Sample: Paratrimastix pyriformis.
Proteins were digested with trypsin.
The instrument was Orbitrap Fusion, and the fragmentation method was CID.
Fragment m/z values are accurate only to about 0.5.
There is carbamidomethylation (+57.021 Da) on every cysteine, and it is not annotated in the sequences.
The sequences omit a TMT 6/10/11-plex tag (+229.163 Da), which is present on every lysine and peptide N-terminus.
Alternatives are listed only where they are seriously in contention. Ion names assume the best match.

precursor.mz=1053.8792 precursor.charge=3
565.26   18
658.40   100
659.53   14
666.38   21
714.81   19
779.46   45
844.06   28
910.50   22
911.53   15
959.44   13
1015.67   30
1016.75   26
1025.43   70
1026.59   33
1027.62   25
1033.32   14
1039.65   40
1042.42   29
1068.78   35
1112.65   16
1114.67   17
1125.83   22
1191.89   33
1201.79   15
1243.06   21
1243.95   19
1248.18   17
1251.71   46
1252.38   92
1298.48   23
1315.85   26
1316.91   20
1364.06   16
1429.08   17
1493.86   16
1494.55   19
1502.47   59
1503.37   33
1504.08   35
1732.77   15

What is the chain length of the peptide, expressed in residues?
A total of 24 residues.

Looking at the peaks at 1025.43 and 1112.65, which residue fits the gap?
gap=87.22; residue=serine (S); residue mass=87.03

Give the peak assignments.
b3 565.26 | y6 658.40 | y6 isotope 659.53 | b4 666.38 | b5 or y12 2+ 779.46 | y13 2+ 844.06 | b6 910.50 | b6 isotope 911.53 | y15 2+ 959.44 | y7 1015.67 | b7 1025.43 | b7 isotope 1026.59 | b8 1112.65 | y8 1114.67 | y18 2+ 1125.83 | y9 1201.79 | b18 2+ 1251.71 | y21 2+ 1298.48 | y10 1315.85 | y10 isotope 1316.91 | y22 2+ 1364.06 | y11 or y23-NH3 2+ 1429.08

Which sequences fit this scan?
GFMTIMDSMTEEELNSVKPLTATR, very high, 99%

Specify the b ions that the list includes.
b3, b4, b6, b7, b8 and b18.

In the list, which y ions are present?
y6, y7, y8, y9, y10, y13, y15, y18, y21 and y22.